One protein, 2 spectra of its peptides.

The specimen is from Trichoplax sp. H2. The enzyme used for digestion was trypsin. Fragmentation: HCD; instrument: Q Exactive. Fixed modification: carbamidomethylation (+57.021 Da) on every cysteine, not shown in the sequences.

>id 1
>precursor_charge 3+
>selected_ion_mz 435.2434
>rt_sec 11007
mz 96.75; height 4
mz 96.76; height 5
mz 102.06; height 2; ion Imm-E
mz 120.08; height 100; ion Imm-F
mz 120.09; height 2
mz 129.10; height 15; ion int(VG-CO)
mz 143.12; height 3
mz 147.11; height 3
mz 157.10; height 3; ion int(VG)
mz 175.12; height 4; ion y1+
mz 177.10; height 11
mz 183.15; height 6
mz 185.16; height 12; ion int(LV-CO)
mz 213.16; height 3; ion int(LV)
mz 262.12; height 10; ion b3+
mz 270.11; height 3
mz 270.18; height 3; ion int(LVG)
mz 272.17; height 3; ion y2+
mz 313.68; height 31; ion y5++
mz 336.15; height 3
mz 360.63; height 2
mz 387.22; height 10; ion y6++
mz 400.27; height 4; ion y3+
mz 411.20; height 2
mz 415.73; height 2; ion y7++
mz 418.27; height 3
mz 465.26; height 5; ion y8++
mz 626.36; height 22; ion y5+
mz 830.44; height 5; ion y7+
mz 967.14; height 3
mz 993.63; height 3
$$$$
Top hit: GGFLVGFPEKPR
Confidence in the match: high, 99%
Could also be: none

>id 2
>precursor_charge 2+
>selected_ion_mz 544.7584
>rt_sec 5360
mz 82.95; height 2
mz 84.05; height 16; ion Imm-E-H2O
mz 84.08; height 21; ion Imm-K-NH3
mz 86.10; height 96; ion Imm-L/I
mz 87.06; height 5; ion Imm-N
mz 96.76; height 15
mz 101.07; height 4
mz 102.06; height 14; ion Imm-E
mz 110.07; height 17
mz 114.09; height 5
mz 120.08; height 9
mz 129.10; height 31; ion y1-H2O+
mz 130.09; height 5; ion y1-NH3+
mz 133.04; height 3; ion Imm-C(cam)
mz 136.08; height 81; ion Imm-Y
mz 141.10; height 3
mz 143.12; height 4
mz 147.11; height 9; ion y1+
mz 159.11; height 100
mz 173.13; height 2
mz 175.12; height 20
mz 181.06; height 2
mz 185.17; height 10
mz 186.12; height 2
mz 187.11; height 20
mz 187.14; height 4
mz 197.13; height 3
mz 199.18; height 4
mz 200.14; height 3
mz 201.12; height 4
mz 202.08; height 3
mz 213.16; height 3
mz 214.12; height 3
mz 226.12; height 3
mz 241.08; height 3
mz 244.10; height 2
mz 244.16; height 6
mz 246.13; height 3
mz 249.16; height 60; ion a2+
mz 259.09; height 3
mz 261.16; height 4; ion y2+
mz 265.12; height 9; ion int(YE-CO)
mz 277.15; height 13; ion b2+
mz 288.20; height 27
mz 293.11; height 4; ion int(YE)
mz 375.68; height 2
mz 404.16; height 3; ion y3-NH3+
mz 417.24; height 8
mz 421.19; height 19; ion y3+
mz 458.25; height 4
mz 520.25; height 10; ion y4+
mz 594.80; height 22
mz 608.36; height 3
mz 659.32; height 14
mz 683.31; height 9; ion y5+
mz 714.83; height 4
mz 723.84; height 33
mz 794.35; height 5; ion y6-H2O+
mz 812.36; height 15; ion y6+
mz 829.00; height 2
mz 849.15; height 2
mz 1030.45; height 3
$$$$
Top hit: LYEYVCNK
Confidence in the match: high, 99%
Could also be: none

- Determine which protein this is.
  AB hydrolase-1 domain-containing protein (TRIADDRAFT_64238, B3S705, Trichoplax adhaerens).

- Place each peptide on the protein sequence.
  LYEYVCNK (168-175), GGFLVGFPEKPR (434-445).

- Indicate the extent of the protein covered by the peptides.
  4% (20 of 559 residues).